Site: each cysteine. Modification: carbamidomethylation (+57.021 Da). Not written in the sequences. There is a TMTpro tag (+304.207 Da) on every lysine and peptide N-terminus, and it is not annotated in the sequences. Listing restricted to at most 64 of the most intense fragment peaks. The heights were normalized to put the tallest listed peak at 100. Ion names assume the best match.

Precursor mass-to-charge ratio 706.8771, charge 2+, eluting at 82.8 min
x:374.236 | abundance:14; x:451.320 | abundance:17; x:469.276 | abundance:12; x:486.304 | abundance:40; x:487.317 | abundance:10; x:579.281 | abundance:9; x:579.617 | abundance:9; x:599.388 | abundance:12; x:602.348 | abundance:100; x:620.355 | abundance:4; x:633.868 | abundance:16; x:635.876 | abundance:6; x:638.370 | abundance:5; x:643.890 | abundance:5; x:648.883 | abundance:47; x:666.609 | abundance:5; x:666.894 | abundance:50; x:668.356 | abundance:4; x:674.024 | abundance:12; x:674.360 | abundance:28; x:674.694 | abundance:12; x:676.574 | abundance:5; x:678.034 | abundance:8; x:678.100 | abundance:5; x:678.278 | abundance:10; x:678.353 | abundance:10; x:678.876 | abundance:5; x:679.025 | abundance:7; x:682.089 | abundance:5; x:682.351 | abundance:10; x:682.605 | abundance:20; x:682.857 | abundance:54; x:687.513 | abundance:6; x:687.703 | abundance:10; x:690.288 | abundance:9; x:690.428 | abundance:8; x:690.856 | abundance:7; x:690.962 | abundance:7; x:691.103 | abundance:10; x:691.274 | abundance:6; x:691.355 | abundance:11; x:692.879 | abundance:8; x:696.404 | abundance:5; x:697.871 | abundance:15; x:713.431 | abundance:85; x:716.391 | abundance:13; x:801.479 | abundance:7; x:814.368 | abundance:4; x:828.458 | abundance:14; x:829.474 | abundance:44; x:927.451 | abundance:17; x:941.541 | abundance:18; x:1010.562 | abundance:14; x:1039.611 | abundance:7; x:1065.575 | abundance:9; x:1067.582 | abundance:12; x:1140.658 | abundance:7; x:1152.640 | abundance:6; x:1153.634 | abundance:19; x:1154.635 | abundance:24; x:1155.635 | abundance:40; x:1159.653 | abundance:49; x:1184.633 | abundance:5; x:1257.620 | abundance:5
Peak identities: 486.304 y4 | 599.388 y5 +L | 713.431 y6 +N | 828.458 y7 +D | 941.541 y8 +I | 814.368 b4 | 927.451 b5 +L | 469.276 y4-NH3 | 696.404 y6-NH3 | 487.317 b2-H3PO4 | 602.348 b3-H3PO4 | 716.391 b4-H3PO4 | 829.474 b5-H3PO4 | 1039.611 b7-H3PO4 | 1140.658 b8-H3PO4 | 697.871 parent-H2O++
Candidates, best first:
1. S(ph)IDNLPITR (confidence 99%)
Modified residues: phosphorylation on S1
Calculated mass: 1411.7397 Da
Mass error: -0.0 ppm
Share of listed intensity explained: 38%
Protein match: Uncharacterized protein PF3D7_1225600 (PF3D7_1225600, Q8I5G1)
Taxon: Plasmodium falciparum
Measured neutral mass: 1411.740 Da
Residues whose order the peaks leave open: P6-R9

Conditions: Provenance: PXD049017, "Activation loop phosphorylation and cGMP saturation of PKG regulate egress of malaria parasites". Species of origin: Plasmodium falciparum 3D7. Experimental condition: strain: 3D7; material: schizonts; treatment: compound 2 for 2 h then washout for 15 min; extract: phosphopeptides (SMOAC TiO2 and Fe-NTA), high pH reversed-phase fraction; tmt mix: PKG-GFP control, pkg T695A and pkg T695E lines (rapamycin treated), 3 biological x 2 technical replicates; fraction: 4. The sample was digested using trypsin. Spectra were recorded on Orbitrap Eclipse using CID fragmentation.